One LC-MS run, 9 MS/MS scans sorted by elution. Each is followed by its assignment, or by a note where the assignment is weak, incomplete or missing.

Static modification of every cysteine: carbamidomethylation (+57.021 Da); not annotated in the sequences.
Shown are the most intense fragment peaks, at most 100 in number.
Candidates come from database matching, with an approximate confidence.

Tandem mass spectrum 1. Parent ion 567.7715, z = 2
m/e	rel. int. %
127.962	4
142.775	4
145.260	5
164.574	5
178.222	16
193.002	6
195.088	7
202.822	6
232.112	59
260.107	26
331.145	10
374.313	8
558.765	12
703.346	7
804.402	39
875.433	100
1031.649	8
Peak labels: a2 232.112 | b2 260.107 | b3 331.145 | precursor-H2O(2+) 558.765 | y6 703.346 | y7 804.402 | y8 875.433
Call: CVATNSAQQR - strong
Theoretical neutral mass: 1133.5248 Da | Measured neutral mass: 1133.528 Da

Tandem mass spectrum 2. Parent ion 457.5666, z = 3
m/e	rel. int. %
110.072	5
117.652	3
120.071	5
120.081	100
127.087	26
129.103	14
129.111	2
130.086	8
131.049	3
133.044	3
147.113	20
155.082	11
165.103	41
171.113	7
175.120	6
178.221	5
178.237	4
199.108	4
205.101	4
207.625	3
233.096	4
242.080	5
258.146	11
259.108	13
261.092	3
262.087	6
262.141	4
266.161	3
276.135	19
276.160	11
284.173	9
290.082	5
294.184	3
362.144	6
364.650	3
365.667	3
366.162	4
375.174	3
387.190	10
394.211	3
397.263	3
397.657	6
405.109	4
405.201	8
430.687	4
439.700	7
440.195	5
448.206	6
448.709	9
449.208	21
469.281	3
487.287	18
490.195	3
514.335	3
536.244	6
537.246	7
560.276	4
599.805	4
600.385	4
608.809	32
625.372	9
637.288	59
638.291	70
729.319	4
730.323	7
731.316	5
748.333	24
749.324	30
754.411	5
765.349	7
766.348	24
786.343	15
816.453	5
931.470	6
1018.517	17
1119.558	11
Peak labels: a2 127.087 | y1-H2O 129.103 | y1-NH3 130.086 | y1 147.113 | b2 155.082 | y2 262.141 | y4-H2O 469.281 | y4 487.287 | y10(2+) 560.276 | y11-H2O(2+) 599.805 | y11(2+) 608.809 | y7 816.453 | y8 931.470 | y9 1018.517 | y10 1119.558
Call: GPPTSDSELPKDK - very strong
Theoretical neutral mass: 1369.6725 Da | Measured neutral mass: 1369.678 Da
Likely also present: FQTMEEK, charge 2, m/z 456.71; its peaks: b2 276.135 | y3 405.201 | y4 536.244 | y5 637.288 | y6 765.349

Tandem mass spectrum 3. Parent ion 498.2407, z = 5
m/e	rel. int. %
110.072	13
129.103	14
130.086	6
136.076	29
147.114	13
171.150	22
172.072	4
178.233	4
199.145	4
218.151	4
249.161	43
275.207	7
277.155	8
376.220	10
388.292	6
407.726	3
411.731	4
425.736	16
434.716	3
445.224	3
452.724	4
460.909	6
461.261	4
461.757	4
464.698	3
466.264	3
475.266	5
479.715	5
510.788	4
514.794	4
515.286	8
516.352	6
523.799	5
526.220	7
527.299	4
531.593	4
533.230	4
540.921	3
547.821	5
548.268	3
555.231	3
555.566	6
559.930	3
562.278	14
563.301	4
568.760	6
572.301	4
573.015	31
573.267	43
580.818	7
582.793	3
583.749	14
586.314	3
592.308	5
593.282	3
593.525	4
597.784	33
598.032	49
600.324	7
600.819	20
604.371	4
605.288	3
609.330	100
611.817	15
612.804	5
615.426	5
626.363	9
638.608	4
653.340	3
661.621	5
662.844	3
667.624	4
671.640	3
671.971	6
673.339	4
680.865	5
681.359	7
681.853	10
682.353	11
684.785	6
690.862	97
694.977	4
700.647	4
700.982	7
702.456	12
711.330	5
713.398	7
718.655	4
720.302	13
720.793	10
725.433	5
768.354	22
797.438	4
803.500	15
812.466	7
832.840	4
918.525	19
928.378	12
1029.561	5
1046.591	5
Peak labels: immonium H 110.072 | y1-H2O 129.103 | y1-NH3 130.086 | immonium Y 136.076 | y1 147.114 | a2 171.150 | b2 199.145 | y2 218.151 | y4 376.220 | y9(2+) 464.698 | y15(3+) 526.220 | y10(2+) 533.230 | y6 548.268 | y16(3+) 555.231 | y16(3+) 13C 555.566 | y11(2+) 583.749 | y13(2+) 684.785 | y7 711.330 | y14(2+) 720.302 | b7 725.433 | y8 768.354 | y9 928.378
Call: VVGRLEAVSHASDTHCGYGDSAAK - very strong
Theoretical neutral mass: 2486.1608 Da | Measured neutral mass: 2486.167 Da
Likely also present: IYGNQDTSVQLKK, charge 3, m/z 498.61; its peaks: y2 275.207 | b2 277.155 | y3 388.292 | y4 516.352 | y6 702.456 | y7 803.500 | y8 918.525 | y9 1046.591

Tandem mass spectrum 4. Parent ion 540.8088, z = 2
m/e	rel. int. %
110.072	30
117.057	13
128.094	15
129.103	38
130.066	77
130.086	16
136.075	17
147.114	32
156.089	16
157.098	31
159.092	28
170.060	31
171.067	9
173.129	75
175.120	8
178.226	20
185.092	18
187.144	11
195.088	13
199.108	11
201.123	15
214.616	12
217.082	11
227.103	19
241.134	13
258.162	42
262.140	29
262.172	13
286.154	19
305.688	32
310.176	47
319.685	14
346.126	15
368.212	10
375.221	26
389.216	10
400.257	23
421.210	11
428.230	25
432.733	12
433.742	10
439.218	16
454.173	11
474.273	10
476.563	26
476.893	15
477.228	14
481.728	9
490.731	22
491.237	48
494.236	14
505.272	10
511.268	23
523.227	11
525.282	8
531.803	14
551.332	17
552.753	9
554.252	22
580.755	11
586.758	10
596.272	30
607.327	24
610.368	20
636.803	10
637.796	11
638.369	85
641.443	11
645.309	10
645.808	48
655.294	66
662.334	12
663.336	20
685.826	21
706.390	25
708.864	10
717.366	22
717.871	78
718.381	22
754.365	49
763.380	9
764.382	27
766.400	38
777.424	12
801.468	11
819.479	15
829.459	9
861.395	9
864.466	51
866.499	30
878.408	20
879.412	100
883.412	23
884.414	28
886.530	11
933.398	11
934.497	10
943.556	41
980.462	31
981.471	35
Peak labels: immonium H 110.072 | y1-H2O 129.103 | y1-NH3 130.086 | y1 147.114 | b2 195.088 | y2 262.140 | y3 375.221 | b5 494.236 | precursor-H2O(2+) 531.803 | b6 607.327 | b7 706.390 | b8-H2O 801.468 | b8 819.479 | y8 886.530 | b9 934.497 | y9 943.556
Call: HGEAVLVLDK - strong
Theoretical neutral mass: 1079.5975 Da | Measured neutral mass: 1079.603 Da

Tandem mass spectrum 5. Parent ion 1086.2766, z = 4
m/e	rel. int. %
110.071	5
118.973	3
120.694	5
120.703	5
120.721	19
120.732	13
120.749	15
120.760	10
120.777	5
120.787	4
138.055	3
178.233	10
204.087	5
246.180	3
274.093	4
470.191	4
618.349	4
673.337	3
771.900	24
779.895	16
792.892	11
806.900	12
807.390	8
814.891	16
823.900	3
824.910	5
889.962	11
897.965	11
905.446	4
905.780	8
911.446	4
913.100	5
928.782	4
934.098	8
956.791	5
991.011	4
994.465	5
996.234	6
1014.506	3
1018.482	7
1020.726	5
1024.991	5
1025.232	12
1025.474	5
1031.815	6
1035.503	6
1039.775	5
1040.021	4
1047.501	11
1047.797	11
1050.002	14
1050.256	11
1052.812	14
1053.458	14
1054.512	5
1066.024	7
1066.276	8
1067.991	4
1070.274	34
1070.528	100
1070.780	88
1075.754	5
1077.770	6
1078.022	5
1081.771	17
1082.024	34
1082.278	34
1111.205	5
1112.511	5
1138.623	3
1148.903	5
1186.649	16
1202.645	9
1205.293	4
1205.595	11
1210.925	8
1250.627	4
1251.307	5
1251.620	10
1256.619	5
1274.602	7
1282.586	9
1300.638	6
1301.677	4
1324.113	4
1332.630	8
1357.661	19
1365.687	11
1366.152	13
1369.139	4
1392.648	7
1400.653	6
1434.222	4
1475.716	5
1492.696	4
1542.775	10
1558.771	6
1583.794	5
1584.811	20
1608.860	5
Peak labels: immonium H 110.071 | y2 246.180 | y15(2+) 771.900 | b15(2+) 814.891 | y17(2+) 889.962 | y25(3+) 905.446 | y25(3+) 13C 905.780 | b25(3+) 934.098 | b18(2+) 994.465 | b29(3+) 1052.812 | b19(2+) 1067.991 | precursor-CH4SO(4+) 1070.274 | precursor-CH4SO(4+) 13C 1070.528 | precursor-CH4SO(4+) 13C2 1070.780 | precursor-H2O(4+) 1081.771 | precursor-NH3(4+) 1082.024 | precursor-NH3(4+) 13C 1082.278 | y11 1186.649 | b23(2+) 1282.586 | y24-NH3(2+) 1300.638 | y12 1301.677 | y25(2+) 1357.661 | b25(2+) 1400.653 | y15 1542.775
Call: GM(ox)SAQTHGLLGQFFHPFDFQVSDVHPGSDPTKPDATMVVK - weak
Measured neutral mass: 4341.077 Da

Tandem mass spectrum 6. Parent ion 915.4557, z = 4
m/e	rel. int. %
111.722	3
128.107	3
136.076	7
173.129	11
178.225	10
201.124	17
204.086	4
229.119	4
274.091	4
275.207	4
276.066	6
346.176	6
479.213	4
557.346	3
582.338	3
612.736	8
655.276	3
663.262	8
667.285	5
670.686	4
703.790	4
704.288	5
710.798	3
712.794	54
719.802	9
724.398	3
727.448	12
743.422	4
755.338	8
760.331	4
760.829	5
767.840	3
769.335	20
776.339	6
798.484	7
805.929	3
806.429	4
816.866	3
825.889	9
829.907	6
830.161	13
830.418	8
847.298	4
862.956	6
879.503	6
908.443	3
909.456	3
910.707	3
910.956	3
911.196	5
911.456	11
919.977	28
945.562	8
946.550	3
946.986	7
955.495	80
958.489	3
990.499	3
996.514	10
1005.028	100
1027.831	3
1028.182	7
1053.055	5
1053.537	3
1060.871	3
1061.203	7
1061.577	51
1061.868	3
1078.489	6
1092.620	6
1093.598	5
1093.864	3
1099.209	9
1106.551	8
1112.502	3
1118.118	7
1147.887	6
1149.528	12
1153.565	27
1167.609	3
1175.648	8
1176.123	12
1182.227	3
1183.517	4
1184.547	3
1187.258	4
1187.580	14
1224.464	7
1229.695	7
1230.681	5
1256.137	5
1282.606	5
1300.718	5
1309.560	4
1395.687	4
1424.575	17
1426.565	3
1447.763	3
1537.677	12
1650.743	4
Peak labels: immonium Y 136.076 | a2 173.129 | b2 201.124 | internal-DL 229.119 | y2 275.207 | internal-CD 276.066 | b3-H2O 346.176 | b4 479.213 | b11(2+) 655.276 | b12-H2O(2+) 703.790 | b12-NH3(2+) 704.288 | b12(2+) 712.794 | y12(2+) 724.398 | y6 727.448 | b13-H2O(2+) 760.331 | b13-NH3(2+) 760.829 | b13(2+) 769.335 | y7 798.484 | y13(2+) 805.929 | y13(2+) 13C 806.429 | b14-H2O(2+) 816.866 | b14(2+) 825.889 | b7-H2O 830.418 | y14(2+) 862.956 | precursor-H2O(4+) 910.956 | precursor-NH3(4+) 911.196 | y15-NH3(2+) 911.456 | y15(2+) 919.977 | y8 945.562 | y16-NH3(2+) 946.986 | y16(2+) 955.495 | y17-NH3(2+) 996.514 | y17(2+) 1005.028 | y26(3+) 1027.831 | y18-NH3(2+) 1053.055 | y27(3+) 1060.871 | y27(3+) 13C 1061.203 | y18(2+) 1061.577 | b9 1078.489 | y9 1092.620 | y28(3+) 1099.209 | y19(2+) 1118.118 | b10 1149.528 | y29(3+) 1153.565 | y30(3+) 1187.258 | y10 1229.695 | y11 1300.718 | b11 1309.560 | b12 1424.575 | y12 1447.763 | b13 1537.677 | b14 1650.743
Call: VTYDVNRDDACDLLVANNYFAHFFAPQNLKK - very strong
Theoretical neutral mass: 3657.7675 Da | Measured neutral mass: 3657.794 Da

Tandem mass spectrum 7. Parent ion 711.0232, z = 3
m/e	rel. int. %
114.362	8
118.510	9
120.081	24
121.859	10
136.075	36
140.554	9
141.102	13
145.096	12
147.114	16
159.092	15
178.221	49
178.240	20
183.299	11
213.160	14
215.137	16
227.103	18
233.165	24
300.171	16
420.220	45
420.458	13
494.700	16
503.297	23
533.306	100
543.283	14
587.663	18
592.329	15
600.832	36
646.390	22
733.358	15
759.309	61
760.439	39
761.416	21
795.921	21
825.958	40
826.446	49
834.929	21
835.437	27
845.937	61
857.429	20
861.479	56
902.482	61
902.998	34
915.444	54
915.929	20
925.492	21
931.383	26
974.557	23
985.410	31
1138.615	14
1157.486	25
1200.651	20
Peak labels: a2 145.096 | immonium W 159.092 | y4 420.220 | y5 533.306 | y11-NH3(2+) 592.329 | y11(2+) 600.832 | y6 646.390 | internal-PCWSLD 759.309 | y7 760.439 | y8 861.479 | b8 931.383 | y9 974.557 | b10 1157.486 | y11 1200.651
Call: TAPCWSLDPELTNILASSR - strong
Theoretical neutral mass: 2130.0416 Da | Measured neutral mass: 2130.048 Da

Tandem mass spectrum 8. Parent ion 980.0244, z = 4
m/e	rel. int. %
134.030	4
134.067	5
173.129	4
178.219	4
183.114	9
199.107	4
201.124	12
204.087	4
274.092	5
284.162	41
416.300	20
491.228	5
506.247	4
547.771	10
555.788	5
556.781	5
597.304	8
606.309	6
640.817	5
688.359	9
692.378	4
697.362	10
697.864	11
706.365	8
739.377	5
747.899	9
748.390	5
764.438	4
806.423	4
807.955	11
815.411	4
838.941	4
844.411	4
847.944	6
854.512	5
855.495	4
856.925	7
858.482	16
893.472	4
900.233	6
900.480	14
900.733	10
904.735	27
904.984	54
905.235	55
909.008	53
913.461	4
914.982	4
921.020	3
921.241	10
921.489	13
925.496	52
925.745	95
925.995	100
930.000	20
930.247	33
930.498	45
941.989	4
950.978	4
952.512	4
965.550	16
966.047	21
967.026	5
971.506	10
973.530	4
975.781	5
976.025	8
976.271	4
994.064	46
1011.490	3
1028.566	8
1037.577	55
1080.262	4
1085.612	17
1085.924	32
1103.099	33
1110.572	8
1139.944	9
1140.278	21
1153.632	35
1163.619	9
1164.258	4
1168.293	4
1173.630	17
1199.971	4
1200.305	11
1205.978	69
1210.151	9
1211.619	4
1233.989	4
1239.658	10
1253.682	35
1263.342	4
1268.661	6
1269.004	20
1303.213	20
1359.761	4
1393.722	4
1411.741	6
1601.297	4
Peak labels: a2 173.129 | b2-H2O 183.114 | internal-TP 199.107 | b2 201.124 | b3-H2O 284.162 | y3 416.300 | b13-H2O(2+) 697.362 | b13-NH3(2+) 697.864 | b13(2+) 706.365 | y13(2+) 764.438 | b15(2+) 806.423 | y14(2+) 807.955 | b16-H2O(2+) 847.944 | y15(2+) 858.482 | y16-NH3(2+) 900.480 | y33(4+) 904.735 | y33(4+) 13C 904.984 | y33(4+) 13C2 905.235 | y16(2+) 909.008 | b17-H2O(2+) 913.461 | y34(4+) 930.000 | y34(4+) 13C 930.247 | y34(4+) 13C2 930.498 | y26(3+) 952.512 | y17(2+) 965.550 | y17(2+) 13C 966.047 | precursor-NH3(4+) 975.781 | precursor-NH3(4+) 13C 976.025 | precursor-NH3(4+) 13C2 976.271 | y18(2+) 994.064 | y19-H2O(2+) 1028.566 | y19(2+) 1037.577 | y20(2+) 1103.099 | y31(3+) 1139.944 | y31(3+) 13C 1140.278 | y21(2+) 1153.632 | y32(3+) 1173.630 | y33(3+) 1205.978 | y22(2+) 1210.151 | y34(3+) 1239.658 | y23(2+) 1253.682 | y35(3+) 1268.661 | y35(3+) 13C 1269.004 | y24(2+) 1303.213 | y25(2+) 1359.761 | b13-H2O 1393.722 | b13 1411.741
Call: LSTPTYGDLNHLVSLTMSGITTSLRFPGQLNADLRK - very strong
Theoretical neutral mass: 3916.0517 Da | Measured neutral mass: 3916.068 Da

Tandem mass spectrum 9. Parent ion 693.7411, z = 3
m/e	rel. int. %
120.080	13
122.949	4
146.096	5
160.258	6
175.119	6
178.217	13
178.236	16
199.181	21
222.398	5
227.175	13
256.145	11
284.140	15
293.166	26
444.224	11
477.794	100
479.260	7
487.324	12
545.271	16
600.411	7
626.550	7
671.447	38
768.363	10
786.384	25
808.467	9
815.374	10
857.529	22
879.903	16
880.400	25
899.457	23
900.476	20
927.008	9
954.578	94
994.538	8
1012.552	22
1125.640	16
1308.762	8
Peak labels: immonium F 120.080 | a2 199.181 | b2 227.175 | internal-PW-CO 256.145 | internal-PW 284.140 | internal-PAFQ 444.224 | y8(2+) 477.794 | y4 487.324 | internal-PAFQT 545.271 | y5 600.411 | y6 671.447 | y7 857.529 | y17(2+) 927.008 | y8 954.578 | b10-H2O 994.538 | b10 1012.552 | b11 1125.640 | y12 1308.762
Call: LLPAFQTPSGIPWALLNIK - strong
Theoretical neutral mass: 2078.1928 Da | Measured neutral mass: 2078.201 Da

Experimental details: enzyme=trypsin. These are HCD spectra acquired on Orbitrap Fusion Lumos.